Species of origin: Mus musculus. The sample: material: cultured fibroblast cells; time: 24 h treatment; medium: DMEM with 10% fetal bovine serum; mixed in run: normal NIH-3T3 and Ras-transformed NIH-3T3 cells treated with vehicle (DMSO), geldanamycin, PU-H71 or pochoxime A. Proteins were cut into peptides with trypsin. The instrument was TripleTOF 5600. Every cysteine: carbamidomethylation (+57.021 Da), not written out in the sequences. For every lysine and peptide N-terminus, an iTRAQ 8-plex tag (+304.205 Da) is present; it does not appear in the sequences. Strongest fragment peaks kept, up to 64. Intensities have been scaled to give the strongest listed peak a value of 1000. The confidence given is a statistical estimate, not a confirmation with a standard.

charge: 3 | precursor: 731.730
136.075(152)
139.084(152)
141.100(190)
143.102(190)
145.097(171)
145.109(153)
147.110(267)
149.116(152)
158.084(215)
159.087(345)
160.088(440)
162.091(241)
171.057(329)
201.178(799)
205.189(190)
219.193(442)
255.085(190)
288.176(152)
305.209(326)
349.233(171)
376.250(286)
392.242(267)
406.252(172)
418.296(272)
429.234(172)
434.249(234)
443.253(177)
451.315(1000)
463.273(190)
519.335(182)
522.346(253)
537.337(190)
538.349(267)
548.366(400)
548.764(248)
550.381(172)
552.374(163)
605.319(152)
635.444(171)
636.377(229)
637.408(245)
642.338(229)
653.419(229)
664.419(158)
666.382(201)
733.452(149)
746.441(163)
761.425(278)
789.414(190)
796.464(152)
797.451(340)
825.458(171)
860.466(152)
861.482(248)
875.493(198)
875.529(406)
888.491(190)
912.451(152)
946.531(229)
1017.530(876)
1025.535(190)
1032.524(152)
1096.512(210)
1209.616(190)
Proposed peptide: TSM[+15.9949]NVNEIFMAIAK (0.75)
Assigned peaks: 305.209 [intact tag], 406.252 [b1], 451.315 [y1], 522.346 [y2], 635.444 [y3], 1096.512 [b7], 1209.616 [b8]